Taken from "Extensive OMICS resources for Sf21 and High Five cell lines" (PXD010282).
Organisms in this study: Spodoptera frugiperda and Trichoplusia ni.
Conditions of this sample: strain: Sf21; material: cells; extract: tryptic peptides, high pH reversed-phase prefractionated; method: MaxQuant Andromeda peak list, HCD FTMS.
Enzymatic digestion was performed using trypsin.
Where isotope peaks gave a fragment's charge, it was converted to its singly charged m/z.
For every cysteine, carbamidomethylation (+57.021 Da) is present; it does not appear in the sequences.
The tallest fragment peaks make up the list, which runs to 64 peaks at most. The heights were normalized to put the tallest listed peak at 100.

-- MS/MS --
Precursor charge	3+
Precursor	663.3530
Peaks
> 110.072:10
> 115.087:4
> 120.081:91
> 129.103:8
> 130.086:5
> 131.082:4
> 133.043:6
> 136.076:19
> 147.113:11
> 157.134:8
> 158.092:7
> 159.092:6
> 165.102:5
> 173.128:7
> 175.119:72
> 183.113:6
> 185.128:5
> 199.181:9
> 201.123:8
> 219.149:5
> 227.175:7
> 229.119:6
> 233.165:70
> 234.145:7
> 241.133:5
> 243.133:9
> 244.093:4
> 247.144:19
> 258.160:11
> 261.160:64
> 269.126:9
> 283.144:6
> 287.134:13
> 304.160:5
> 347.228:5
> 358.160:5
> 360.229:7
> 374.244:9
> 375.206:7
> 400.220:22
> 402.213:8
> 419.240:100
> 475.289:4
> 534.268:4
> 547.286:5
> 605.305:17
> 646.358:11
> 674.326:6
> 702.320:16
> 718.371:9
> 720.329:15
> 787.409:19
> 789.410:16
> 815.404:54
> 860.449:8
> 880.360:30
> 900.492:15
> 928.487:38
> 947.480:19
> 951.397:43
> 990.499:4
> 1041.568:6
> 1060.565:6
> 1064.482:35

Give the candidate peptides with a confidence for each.
DERPGFLILSAANEQLSK, probability 99%

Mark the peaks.
y1 +K = 147.113, y2 +S = 234.145, y3 +L = 347.228, y4 +Q = 475.289, y6 +NE = 718.371, y7 +A = 789.410, y8 +A = 860.449, y9 +S = 947.480, y10 +L = 1060.565, b6 = 702.320, b7 +L = 815.404, b8 +I = 928.487, b9 +L = 1041.568, y1-H2O = 129.103, y1-NH3 = 130.086, b5-H2O^2 = 269.126, a6 = 674.326, a7 = 787.409, a8 = 900.492, FLI internal = 374.244, imm(F) = 120.081

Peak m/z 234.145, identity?
The signal at m/z 234.145 is annotated y2: the last 2 residues (SK), charge 1+.

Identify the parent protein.
Uncharacterized protein LOC118267680 isoform X1 (LOC118267680, A0A9R0D2D1, Spodoptera frugiperda), residues 565 to 582 (shared; other genes: 2).

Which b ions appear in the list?
b6, b7, b8 and b9.

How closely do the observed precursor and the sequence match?
Theoretical m/z 663.3531; mass error -0.1 ppm.